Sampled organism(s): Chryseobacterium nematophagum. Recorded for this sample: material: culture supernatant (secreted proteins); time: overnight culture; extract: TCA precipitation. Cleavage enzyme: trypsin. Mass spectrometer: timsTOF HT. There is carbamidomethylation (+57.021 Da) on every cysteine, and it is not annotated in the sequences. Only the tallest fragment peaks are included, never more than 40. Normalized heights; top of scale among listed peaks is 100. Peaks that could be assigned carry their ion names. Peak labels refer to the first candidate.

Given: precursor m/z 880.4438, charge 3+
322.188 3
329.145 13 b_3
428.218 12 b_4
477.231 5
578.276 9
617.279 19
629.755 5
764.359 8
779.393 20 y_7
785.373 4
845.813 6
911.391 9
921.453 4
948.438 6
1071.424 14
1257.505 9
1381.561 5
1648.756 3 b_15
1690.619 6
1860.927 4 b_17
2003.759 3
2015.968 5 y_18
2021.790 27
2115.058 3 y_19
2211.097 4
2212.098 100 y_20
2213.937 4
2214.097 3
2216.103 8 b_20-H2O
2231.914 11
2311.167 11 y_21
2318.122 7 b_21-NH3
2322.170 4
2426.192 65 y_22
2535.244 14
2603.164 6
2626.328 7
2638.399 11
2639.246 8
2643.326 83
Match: NVDVPVLVMHGEDDQIVPFETTGK (prob. 90%)
Formula: C116H183N29O39S
Precursor mass error: +5.6 ppm
Explained intensity: 46%
Backbone bonds with an ion: 7 of 23